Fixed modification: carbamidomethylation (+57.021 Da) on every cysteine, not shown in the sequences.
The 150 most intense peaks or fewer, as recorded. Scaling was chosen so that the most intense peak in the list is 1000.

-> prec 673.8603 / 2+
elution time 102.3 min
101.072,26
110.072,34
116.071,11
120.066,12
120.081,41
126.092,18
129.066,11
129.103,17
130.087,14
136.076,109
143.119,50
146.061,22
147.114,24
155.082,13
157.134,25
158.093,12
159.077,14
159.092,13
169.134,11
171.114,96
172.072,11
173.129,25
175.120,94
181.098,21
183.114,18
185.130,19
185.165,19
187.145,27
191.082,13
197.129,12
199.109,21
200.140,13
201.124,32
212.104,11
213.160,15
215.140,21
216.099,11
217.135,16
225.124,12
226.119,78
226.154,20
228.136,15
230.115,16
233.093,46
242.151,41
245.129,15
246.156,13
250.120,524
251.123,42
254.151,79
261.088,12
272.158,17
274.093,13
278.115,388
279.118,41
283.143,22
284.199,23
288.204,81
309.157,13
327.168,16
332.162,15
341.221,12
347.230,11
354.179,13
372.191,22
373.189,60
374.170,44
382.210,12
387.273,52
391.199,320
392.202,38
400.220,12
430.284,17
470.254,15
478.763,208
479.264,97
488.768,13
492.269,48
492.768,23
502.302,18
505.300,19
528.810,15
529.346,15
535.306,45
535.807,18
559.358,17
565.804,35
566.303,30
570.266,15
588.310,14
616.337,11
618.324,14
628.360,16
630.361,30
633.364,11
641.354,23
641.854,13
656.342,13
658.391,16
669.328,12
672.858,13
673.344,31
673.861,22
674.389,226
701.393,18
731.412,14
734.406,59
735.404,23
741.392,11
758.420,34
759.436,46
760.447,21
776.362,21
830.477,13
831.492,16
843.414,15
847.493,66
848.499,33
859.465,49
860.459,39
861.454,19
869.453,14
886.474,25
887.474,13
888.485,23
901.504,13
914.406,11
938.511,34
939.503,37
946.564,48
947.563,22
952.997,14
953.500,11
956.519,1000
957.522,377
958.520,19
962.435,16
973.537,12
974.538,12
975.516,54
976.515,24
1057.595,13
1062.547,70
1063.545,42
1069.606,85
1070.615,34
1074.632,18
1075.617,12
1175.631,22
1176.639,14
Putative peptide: (+43.01)-AYLPTQQDVLR (0.99)
Modifications: carbamylation on the N-terminus | Chemical formula: C59H95N17O19 | Bonds covered: 9 of 10 | Organism: Homo sapiens | Observed mass: 1345.706 Da
Assigned peaks:
956.519  y8
250.120  a2
278.115  b2
957.522  y8 isotope
391.199  b3
478.763  y8++
136.076  imm. Y
479.264  y8++ isotope
171.114  int(PT-CO)
175.120  y1
1069.606  y9
288.204  y2
373.189  b3-H2O
387.273  y3
859.465  y7
535.306  y9++
251.123  a2 isotope
279.118  b2 isotope
392.202  b3 isotope
1070.615  y9 isotope
758.420  y6
938.511  y8-H2O
630.361  y5
101.072  imm. Q
673.861  parent++
199.109  int(PT)
181.098  int(PT-H2O)
185.165  int(VL-CO)
958.520  y8 2nd isotope
502.302  y4
535.807  y9++ isotope
327.168  int(PTQ)
230.115  int(TQ)
470.254  y8-NH3++
213.160  int(VL)
309.157  int(PTQ-H2O)
158.093  y1-NH3
669.328  int(PTQQDV)
741.392  y6-NH3
212.104  int(TQ-H2O)

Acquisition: Sample origin: Homo sapiens. Peptide fragmentation: HCD.